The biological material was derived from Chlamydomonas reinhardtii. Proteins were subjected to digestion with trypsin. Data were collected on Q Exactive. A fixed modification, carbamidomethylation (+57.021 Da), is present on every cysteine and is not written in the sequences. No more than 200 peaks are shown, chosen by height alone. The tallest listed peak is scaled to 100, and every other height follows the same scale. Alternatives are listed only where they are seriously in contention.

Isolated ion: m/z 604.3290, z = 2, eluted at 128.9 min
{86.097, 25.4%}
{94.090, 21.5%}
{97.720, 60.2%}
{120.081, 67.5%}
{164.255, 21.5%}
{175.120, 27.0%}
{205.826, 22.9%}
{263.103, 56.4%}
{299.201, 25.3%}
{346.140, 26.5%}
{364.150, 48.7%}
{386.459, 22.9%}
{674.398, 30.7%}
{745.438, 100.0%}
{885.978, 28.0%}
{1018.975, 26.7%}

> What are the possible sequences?
FDTVAMAALLR, near certain

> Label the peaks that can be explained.
imm. L/I	86.10
imm. F	120.08
y1	175.12
b2	263.10
b3-H2O	346.14
b3	364.15
y6	674.40
y7	745.44

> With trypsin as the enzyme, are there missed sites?
No missed sites.

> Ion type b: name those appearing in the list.
b2 and b3.

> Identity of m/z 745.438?
The annotation at m/z 745.438 is y7, which stands for the last 7 residues (AMAALLR), charge 1+.